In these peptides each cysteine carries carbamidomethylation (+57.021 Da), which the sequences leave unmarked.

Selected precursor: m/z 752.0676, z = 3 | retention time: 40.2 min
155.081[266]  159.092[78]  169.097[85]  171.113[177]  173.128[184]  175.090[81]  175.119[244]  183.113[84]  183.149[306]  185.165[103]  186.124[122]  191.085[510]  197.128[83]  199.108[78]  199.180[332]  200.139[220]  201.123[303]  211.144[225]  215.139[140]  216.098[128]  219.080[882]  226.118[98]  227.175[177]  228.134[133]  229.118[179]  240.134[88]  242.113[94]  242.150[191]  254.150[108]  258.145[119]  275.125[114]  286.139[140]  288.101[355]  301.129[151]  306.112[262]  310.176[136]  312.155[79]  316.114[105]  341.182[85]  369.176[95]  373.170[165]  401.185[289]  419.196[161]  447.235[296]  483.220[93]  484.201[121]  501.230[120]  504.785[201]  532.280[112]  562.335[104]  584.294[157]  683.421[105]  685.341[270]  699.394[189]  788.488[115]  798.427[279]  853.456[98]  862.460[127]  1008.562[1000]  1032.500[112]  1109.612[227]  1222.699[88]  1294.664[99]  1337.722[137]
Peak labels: 155.081 b2-CH4SO | 171.113 int. GL | 173.128 int. SL-CO | 183.113 int. SL-H2O | 183.149 int. PI-CO | 191.085 a2 | 197.128 int. LT-H2O | 199.108 int. TP | 199.180 int. LI-CO | 201.123 int. SL | 211.144 int. PI | 215.139 int. LT | 216.098 int. QS | 219.080 b2 | 227.175 int. LI | 229.118 int. LD | 240.134 int. SGL-H2O | 242.113 b3-CH4SO | 242.150 int. IQ | 258.145 int. SGL | 275.125 int. HH | 286.139 int. GLD | 288.101 b3-H2O | 301.129 int. HY | 306.112 b3 | 310.176 y2 | 373.170 int. SGLD | 401.185 b4-H2O | 419.196 b4 | 447.235 y3 | 504.785 y8++ | 532.280 b5 | 562.335 int. PIITH | 584.294 y4 | 685.341 y5 | 699.394 int. PIITHH | 798.427 y6 | 853.456 y15-NH3++ | 1008.562 y8 | 1032.500 b10 | 1109.612 y9 | 1222.699 y10 | 1337.722 y11
Shortlist:
  M[+15.9949]ASLIQSGLDLTPIITHHYK - 99%
PTMs: oxidation on M1; Monoisotopic mass: 2253.1827 Da; From protein: L-threonine 3-dehydrogenase (tdh, B6ESA4); Position in protein: 300-319; Organism: Aliivibrio salmonicida; Neutral mass: 2253.181 Da

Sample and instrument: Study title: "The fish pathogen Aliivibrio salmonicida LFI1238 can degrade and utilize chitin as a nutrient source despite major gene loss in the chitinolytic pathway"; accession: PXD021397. Organism: Aliivibrio salmonicida LFI1238. Sample details: strain: LFI1238; medium: minimal medium with 1% beta-chitin as sole carbon source; time: mid-exponential phase. Cleaved with trypsin. Peptides were fragmented with HCD and the spectra were recorded on Q Exactive.